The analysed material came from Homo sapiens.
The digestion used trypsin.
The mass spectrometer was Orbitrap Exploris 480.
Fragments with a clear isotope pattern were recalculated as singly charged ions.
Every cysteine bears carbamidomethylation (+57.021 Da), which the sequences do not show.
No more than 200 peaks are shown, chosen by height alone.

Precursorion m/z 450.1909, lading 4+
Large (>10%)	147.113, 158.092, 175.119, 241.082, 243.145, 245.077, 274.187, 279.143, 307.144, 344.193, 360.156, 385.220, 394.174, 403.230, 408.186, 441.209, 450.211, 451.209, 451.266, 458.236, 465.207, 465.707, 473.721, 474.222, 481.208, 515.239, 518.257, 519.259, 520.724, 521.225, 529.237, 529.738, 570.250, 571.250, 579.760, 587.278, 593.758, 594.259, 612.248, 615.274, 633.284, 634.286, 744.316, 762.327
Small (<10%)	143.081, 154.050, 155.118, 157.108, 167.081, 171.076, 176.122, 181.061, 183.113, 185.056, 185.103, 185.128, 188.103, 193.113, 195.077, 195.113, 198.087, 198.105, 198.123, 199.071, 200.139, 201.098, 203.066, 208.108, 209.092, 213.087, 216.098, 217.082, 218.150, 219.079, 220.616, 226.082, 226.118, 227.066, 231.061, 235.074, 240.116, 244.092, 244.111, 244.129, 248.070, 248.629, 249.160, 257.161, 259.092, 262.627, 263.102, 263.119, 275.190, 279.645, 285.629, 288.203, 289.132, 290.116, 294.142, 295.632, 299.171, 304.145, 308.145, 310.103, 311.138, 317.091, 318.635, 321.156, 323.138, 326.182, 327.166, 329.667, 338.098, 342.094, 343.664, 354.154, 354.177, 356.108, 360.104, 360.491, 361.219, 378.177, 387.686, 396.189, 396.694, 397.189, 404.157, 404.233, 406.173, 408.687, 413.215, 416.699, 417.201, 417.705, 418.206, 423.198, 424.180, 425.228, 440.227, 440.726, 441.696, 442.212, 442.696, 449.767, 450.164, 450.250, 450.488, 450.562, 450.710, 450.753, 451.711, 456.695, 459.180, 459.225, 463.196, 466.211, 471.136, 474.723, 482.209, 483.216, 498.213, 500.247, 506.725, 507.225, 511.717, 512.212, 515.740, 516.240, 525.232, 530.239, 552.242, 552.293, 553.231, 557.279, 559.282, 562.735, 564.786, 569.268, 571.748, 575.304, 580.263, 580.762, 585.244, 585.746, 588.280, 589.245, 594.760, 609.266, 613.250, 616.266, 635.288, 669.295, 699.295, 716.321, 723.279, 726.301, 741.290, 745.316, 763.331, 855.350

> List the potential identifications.
RERDEENQEMSSCK (confidence 99%)

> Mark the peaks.
- 147.113: y1
- 279.143: b4^2
- 279.645: b4^2 13C
- 289.132: y2-18
- 290.116: y2-17
- 307.144: y2
- 308.145: y2 13C
- 343.664: b5^2
- 394.174: y3
- 408.186: b6^2
- 408.687: b6^2 13C
- 425.228: b3-17
- 456.695: b7-17^2
- 463.196: y4-18
- 465.207: b7^2
- 465.707: b7^2 13C
- 466.211: b7^2 13C2
- 481.208: y4
- 482.209: y4 13C
- 483.216: y4 13C2
- 520.724: b8-17^2
- 521.225: b8-17^2 13C
- 529.237: b8^2
- 529.738: b8^2 13C
- 530.239: b8^2 13C2
- 557.279: b4
- 585.244: b9-17^2
- 585.746: b9-17^2 13C
- 593.758: b9^2
- 594.259: b9^2 13C
- 594.760: b9^2 13C2
- 612.248: y5
- 613.250: y5 13C
- 669.295: b5-17
- 723.279: y6-18
- 741.290: y6

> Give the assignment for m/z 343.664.
m/z 343.664 represents b5^2, namely the first 5 residues (RERDE), charge 2+.

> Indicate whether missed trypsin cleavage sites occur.
Total missed: 2 (after R1 and R3).

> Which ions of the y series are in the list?
y1, y2, y3, y4, y5 and y6.

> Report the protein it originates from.
Nibrin (NBN, O60934), residues 466 to 479.